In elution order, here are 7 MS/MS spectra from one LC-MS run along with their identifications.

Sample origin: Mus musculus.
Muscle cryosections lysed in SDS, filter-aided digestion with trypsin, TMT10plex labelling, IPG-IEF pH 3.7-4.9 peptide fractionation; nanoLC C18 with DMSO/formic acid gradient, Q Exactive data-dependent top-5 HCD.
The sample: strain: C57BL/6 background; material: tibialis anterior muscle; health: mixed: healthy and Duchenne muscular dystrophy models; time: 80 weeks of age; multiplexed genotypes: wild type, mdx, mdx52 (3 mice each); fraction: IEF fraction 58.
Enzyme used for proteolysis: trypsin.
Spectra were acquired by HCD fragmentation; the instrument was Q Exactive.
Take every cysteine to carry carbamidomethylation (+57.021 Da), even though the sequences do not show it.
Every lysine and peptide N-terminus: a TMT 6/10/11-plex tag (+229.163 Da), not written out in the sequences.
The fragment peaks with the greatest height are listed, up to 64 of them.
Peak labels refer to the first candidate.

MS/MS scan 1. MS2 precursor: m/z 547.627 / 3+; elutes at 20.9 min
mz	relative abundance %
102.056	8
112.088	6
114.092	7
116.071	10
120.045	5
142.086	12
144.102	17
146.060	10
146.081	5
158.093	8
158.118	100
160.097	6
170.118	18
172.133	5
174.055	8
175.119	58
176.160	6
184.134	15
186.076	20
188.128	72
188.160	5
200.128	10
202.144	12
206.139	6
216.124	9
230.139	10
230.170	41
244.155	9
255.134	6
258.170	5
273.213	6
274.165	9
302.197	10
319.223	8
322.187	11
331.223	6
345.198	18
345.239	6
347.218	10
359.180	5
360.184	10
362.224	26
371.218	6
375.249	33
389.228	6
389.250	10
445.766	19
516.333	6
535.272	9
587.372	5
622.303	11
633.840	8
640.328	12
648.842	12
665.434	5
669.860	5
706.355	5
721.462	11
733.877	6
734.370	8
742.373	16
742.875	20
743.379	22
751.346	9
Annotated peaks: 175.119 [y1+ +R] | 445.766 [y6++] | 648.842 [y9++ +W[+3.9949]SE] | 345.198 [b1+ +D] | 535.272 [b2+ +W[+3.9949]] | 622.303 [b3+ +S] | 751.346 [b4+ +E] | 633.840 [b7++ +TGK] | 733.877 [b9++ +AE] | 158.093 [y1-NH3+] | 640.328 [y9-NH3++] | 102.056 [imm. E] | 112.088 [imm. R-NH3] | 230.170 [cleaved tag]
Call: DW[+3.9949]SETGKAER
Confidence: probable

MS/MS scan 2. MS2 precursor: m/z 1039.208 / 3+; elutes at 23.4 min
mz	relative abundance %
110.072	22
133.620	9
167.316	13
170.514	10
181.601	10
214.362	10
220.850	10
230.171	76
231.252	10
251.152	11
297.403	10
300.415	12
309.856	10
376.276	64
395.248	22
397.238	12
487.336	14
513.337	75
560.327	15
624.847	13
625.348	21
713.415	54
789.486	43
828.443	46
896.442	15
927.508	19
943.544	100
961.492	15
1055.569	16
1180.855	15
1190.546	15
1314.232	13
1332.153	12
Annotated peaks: 376.276 [y1+ +K] | 513.337 [y2+ +H] | 713.415 [y4+ +AE] | 828.443 [y5+ +D] | 927.508 [y6+ +V] | 1055.569 [y7+ +Q] | 789.486 [b3+ +KSD] | 395.248 [b3++] | 560.327 [b7++] | 624.847 [b8++ +E] | 961.492 [b15++] | 625.348 [y3-NH3+] | 896.442 [b14-NH3++] | 251.152 [int(LH)] | 110.072 [imm. H] | 230.171 [cleaved tag]
Call: KSDTTAGEAGESSELHQVDAEHK as its M+2 isotope
Confidence: probable

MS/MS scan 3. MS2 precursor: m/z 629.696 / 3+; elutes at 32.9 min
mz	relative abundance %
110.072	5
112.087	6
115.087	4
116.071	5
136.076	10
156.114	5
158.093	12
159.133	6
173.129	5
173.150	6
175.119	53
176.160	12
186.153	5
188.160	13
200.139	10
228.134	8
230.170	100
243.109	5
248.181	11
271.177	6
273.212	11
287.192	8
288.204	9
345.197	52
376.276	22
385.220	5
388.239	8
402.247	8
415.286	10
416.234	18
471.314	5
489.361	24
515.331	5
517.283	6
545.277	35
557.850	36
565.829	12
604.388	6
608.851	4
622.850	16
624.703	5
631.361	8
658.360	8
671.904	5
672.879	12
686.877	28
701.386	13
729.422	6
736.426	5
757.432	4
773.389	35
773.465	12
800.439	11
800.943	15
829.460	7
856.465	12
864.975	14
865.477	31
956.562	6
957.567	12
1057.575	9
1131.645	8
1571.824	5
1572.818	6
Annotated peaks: 175.119 [y1+ +R] | 288.204 [y2+ +I] | 402.247 [y3+ +N] | 515.331 [y4+ +I] | 757.432 [y6+ +NQ] | 557.850 [y7++ +K] | 671.904 [y9++ +ID] | 736.426 [y10++ +E] | 800.943 [y11++ +E] | 287.192 [b1+ +G] | 416.234 [b2+ +E] | 545.277 [b3+ +E] | 658.360 [b4+ +I] | 773.389 [b5+ +D] | 565.829 [b6++ +K] | 622.850 [b7++ +N] | 686.877 [b8++ +Q] | 800.439 [b10++ +IN] | 158.093 [y1-NH3+] | 271.177 [y2-NH3+] | 385.220 [y3-NH3+] | 388.239 [a2+] | 517.283 [a3+] | 200.139 [int(IN-CO)] | 228.134 [int(IN)] | 243.109 [int(NQ)] | 112.087 [imm. R-NH3] | 230.170 [cleaved tag]
Call: GEEIDKNQINIR
Confidence: secure

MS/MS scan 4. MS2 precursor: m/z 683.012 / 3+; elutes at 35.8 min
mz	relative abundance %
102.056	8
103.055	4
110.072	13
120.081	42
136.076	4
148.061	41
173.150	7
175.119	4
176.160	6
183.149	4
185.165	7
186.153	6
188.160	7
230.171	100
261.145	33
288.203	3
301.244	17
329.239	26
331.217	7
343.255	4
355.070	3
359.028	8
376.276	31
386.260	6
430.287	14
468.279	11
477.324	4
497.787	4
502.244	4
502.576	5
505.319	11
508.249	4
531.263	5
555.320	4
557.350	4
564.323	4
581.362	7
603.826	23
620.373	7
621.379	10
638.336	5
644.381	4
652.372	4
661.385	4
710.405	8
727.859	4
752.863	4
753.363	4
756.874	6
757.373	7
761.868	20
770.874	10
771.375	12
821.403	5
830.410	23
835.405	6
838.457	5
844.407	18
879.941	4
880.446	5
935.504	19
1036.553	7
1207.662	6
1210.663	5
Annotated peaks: 148.061 [y1+ +E] | 261.145 [y2+ +I] | 331.217 [b1+ +T] | 468.279 [b2+ +H] | 581.362 [b3+ +I] | 710.405 [b4+ +E] | 838.457 [b5+ +Q] | 497.787 [b6++ +R] | 603.826 [b8++ +PD] | 770.874 [b11++ +CSS] | 844.407 [b12++ +F] | 761.868 [b11-H2O++] | 835.405 [b12-H2O++] | 508.249 [int(HIEQ)] | 102.056 [imm. E] | 110.072 [imm. H] | 120.081 [imm. F] | 230.171 [cleaved tag] | 771.375 [b11++ 13C]
Call: THIEQRPDCSSFVIE
Confidence: secure

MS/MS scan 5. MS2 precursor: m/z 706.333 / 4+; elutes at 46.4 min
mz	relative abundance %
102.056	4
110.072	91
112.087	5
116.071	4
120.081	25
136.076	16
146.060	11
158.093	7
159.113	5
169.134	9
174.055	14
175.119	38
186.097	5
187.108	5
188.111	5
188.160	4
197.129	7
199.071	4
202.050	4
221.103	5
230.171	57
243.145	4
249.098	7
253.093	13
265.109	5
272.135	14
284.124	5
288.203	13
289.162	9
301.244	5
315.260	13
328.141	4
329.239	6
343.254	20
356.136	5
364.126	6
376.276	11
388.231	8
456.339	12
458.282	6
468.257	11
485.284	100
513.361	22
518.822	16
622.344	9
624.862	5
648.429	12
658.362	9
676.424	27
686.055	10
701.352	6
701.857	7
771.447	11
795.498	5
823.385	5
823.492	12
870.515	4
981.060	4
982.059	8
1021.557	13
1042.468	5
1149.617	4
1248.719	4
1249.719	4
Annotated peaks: 175.119 [y1+ +R] | 289.162 [y2+ +N] | 388.231 [y3+ +V] | 485.284 [y4+ +P] | 243.145 [y4++] | 622.344 [y5+ +H] | 1042.468 [y8+ +SDW[+31.9898]] | 343.254 [b1+ +I] | 456.339 [b2+ +L] | 513.361 [b3+ +G] | 676.424 [b4+ +Y] | 823.492 [b5+ +F] | 158.093 [y1-NH3+] | 272.135 [y2-NH3+] | 468.257 [y4-NH3+] | 823.385 [y6-NH3+] | 1021.557 [b7-CH4SO+] | 1149.617 [b8-CH4SO+] | 315.260 [a1+] | 648.429 [a4+] | 795.498 [a5+] | 159.113 [int(SV-CO)] | 169.134 [int(PV-CO)] | 187.108 [int(SV)] | 197.129 [int(PV)] | 253.093 [int(HD)] | 328.141 [int(W[+31.9898]H-CO)] | 356.136 [int(W[+31.9898]H)] | 102.056 [imm. E] | 110.072 [imm. H] | 112.087 [imm. R-NH3] | 120.081 [imm. F] | 136.076 [imm. Y] | 230.171 [cleaved tag]
Call: ILGYFM[+15.9949]DQHDSVESDW[+31.9898]HPVNR
Confidence: probable
Competing matches: ILGYFMDQH[+15.9949]DSVESDW[+31.9898]HPVNR, outside chance
Same sequence; the site is what is uncertain.

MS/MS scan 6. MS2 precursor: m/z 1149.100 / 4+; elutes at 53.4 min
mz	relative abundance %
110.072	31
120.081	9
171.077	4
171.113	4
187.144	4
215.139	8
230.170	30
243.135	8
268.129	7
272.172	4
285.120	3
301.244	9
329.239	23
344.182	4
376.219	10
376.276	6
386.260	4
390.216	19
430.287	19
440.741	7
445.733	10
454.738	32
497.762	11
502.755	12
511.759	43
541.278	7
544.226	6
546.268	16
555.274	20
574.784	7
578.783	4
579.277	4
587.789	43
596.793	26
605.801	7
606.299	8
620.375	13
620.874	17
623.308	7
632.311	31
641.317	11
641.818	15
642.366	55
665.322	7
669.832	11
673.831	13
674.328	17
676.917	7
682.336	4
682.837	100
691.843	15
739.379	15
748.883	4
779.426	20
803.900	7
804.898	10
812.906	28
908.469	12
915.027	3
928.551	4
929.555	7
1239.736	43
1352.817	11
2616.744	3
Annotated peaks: 272.172 [y2+ +PR] | 928.551 [y6+] | 1239.736 [y9+ +PTL] | 620.375 [y9++] | 1352.817 [y10+ +I] | 676.917 [y10++] | 329.239 [b1+ +V] | 430.287 [b2+ +T] | 642.366 [b4+ +PD] | 779.426 [b5+ +H] | 390.216 [b5++] | 908.469 [b6+ +E] | 454.738 [b6++] | 511.759 [b7++ +N] | 555.274 [b8++ +S] | 605.801 [b9++ +T] | 641.317 [b10++ +A] | 691.843 [b11++ +T] | 812.906 [b13++ +LE] | 445.733 [b6-H2O++] | 502.755 [b7-H2O++] | 546.268 [b8-H2O++] | 596.793 [b9-H2O++] | 632.311 [b10-H2O++] | 682.837 [b11-H2O++] | 739.379 [b12-H2O++] | 803.900 [b13-H2O++] | 301.244 [a1+] | 171.113 [int(LG)] | 187.144 [int(TL-CO)] | 215.139 [int(TL)] | 243.135 [int(LE)] | 344.182 [int(TLE)] | 544.226 [int(PTSEE)] | 110.072 [imm. H] | 120.081 [imm. F] | 230.170 [cleaved tag] | 606.299 [b9++ 13C] | 620.874 [y9++ 13C] | 641.818 [b10++ 13C] | 929.555 [y6+ 13C]
Call: VTPDHENSTATLEITSPTSEEFFSSTTVIPTLGNQKPR as its M+3 isotope
Confidence: probable

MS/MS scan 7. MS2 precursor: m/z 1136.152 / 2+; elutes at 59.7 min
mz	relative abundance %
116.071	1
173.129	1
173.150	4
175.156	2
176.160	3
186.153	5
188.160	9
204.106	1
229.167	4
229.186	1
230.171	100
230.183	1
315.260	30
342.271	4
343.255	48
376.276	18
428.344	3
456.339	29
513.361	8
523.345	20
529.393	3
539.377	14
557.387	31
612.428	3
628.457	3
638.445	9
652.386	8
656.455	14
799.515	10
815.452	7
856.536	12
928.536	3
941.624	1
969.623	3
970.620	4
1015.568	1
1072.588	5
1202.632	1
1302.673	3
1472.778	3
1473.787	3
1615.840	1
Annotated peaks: 376.276 [y1+ +K] | 523.345 [y2+ +F] | 652.386 [y3+ +E] | 815.452 [y4+ +Y] | 928.536 [y5+ +L] | 1015.568 [y6+ +S] | 1072.588 [y7+ +G] | 1302.673 [y9+ +TE] | 1472.778 [y11+ +GL] | 1615.840 [y12+ +E[+14.0157]] | 343.255 [b1+ +I] | 456.339 [b2+ +L] | 557.387 [b3+ +T] | 656.455 [b4+ +V] | 799.515 [b5+ +E[+14.0157]] | 856.536 [b6+ +G] | 969.623 [b7+ +L] | 539.377 [b3-H2O+] | 638.445 [b4-H2O+] | 315.260 [a1+] | 428.344 [a2+] | 529.393 [a3+] | 628.457 [a4+] | 941.624 [a7+] | 230.171 [cleaved tag] | 970.620 [b7+ 13C] | 1473.787 [y11+ 13C]
Call: ILTVE[+14.0157]GLTEGSLYEFK
Confidence: probable